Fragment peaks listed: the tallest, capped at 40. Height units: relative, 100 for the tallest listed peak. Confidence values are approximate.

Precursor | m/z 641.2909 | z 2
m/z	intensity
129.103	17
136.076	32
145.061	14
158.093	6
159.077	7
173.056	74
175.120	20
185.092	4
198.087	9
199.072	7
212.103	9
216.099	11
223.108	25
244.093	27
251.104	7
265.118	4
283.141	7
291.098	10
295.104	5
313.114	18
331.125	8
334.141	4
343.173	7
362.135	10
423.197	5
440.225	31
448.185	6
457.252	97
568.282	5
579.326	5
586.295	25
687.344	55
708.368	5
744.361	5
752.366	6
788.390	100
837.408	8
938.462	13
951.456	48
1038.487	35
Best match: DGASYTTEPNAR (99%)
Elemental formula: C52H80N16O22
Error: +3.1 ppm
Intensity explained: 85%
Source protein: S46 family peptidase (FUT82_12200, A0A0B7GRI3)
Residues: 85-96
Order not fixed by the main ion series: D1-G2, P9-A11
Ions assigned:
175.120 → y_1
457.252 → y_4
586.295 → y_5
687.344 → y_6
788.390 → y_7
951.456 → y_8
1038.487 → y_9
173.056 → b_2
244.093 → b_3
331.125 → b_4
158.093 → y_1-NH3
343.173 → y_3-NH3
440.225 → y_4-NH3
568.282 → y_5-H2O
313.114 → b_4-H2O
145.061 → a_2
216.099 → a_3
159.077 → int(AS)
212.103 → int(PN)
223.108 → int(SY-CO)
251.104 → int(SY)
265.118 → int(YT)
283.141 → int(PNA)
136.076 → Imm-Y

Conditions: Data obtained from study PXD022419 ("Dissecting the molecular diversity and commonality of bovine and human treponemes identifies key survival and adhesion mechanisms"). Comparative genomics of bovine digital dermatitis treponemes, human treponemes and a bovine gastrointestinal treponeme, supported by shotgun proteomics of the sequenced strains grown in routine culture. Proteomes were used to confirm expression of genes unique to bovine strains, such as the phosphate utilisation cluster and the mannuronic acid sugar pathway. Sample conditions: material: cell pellet. Digestion of the proteins employed trypsin. Data acquired on Q Exactive.